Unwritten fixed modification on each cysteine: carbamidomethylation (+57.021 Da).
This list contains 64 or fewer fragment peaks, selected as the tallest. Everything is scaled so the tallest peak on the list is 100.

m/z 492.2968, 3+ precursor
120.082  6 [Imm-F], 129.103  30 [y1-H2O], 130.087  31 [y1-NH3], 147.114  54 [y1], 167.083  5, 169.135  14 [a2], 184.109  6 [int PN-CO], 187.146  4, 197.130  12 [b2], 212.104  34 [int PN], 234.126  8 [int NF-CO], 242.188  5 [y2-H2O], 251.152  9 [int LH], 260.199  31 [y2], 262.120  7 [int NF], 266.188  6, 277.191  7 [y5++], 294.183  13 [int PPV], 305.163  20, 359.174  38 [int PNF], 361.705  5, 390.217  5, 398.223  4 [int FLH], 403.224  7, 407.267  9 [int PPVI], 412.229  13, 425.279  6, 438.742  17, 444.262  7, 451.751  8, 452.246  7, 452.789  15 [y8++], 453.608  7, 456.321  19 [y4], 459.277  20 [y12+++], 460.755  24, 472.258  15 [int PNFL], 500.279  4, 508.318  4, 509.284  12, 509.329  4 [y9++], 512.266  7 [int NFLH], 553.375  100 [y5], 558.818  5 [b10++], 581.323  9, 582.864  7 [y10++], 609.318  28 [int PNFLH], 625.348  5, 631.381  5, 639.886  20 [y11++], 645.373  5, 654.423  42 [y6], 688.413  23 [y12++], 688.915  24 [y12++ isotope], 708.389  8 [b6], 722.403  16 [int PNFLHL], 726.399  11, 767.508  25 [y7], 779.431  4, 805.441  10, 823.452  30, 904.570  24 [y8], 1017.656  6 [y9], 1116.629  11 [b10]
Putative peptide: VPNFLHLTPPVIK [99%]
Formula: C72H115N17O16
Calculated mass: 1473.8708 Da
Precursor error: -1.5 ppm
Explained intensity: 75%
Protein: 28S ribosomal protein S35, mitochondrial (LOC113508990, A0A7E5X5V2)
Measured neutral mass: 1473.869 Da
Order not shown by the fragments: none

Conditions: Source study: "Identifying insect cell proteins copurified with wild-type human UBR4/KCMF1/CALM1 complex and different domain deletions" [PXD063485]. In terms of species, the sample is from Trichoplusia ni. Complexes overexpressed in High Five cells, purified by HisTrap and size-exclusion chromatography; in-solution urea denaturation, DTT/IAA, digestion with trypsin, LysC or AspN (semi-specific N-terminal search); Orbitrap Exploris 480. Sample details: strain: High Five cells; material: purified recombinant human UBR4/KCMF1/CALM1 complex with copurified insect proteins; extract: HisTrap affinity and size-exclusion purification. The digest was prepared with trypsin. Note that the data were acquired on Orbitrap Exploris 480 with HCD fragmentation.